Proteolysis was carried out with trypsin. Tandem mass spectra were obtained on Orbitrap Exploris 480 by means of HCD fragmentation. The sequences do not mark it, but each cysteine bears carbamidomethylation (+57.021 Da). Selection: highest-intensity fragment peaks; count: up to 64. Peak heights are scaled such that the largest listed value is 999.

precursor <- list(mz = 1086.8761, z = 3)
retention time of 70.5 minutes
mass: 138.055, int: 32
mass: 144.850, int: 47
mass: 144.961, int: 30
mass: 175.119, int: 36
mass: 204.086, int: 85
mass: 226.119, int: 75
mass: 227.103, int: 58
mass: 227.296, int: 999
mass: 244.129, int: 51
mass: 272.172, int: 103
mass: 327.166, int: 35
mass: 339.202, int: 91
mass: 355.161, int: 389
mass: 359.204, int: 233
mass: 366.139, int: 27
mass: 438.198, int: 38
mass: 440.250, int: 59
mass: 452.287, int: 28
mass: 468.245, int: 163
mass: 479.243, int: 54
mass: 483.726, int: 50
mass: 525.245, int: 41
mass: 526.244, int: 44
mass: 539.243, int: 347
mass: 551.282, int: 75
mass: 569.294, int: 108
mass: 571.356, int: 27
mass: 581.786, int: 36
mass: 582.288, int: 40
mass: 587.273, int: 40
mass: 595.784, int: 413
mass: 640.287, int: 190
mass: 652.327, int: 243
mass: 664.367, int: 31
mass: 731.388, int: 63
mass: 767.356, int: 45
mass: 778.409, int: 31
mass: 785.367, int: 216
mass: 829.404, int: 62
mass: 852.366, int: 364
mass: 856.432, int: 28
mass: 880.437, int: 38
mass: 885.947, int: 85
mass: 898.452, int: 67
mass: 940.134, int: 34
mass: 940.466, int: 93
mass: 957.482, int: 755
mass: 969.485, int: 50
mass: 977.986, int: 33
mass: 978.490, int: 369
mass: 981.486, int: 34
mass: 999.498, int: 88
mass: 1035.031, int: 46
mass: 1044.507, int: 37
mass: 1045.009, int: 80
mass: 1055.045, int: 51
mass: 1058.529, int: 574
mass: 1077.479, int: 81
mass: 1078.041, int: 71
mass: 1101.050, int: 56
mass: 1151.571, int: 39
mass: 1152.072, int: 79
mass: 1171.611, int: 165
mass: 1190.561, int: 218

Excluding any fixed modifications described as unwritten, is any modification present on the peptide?
Yes. Modification(s): oxidation on M1.

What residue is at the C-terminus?
Arginine (R)

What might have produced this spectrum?
  M[Oxidation]QHLNPDPQLIPEQITTDITPECLVSPR, confident

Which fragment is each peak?
175.119 [y1 +R], 272.172 [y2 +P], 359.204 [y3 +S], 571.356 [y5 +LV], 731.388 [y6 +C], 957.482 [y8 +PE], 479.243 [y8++], 1058.529 [y9 +T], 1171.611 [y10 +I], 978.490 [y17++], 1035.031 [y18++ +I], 526.244 [b4], 640.287 [b5 +N], 852.366 [b7 +PD], 1077.479 [b9 +PQ], 539.243 [b9++], 1190.561 [b10 +L], 595.784 [b10++], 652.327 [b11++ +I], 829.404 [b14++ +PEQ], 885.947 [b15++ +I], 1044.507 [b18++ +TTD], 1101.050 [b19++ +I], 1151.571 [b20++ +T], 856.432 [y15-H2O++], 969.485 [y17-H2O++], 587.273 [b10-NH3++], 977.986 [b17-H2O++], 226.119 [internal PQ], 227.103 [internal PE], 339.202 [internal PQL], 355.161 [internal PEQ], 438.198 [internal PDPQ], 452.287 [internal PQLI], 468.245 [internal IPEQ], 551.282 [internal PDPQL], 569.294 [internal PEQIT], 664.367 [internal PDPQLI], 1045.009 [b18++ 13C], 1152.072 [b20++ 13C]

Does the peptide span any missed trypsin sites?
No site was missed.

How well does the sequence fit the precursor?
Referenced to the computed m/z of 1086.8760, the error is +0.1 ppm.

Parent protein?
Fermitin family homolog 2 (FERMT2, Q96AC1), residues 498 to 525.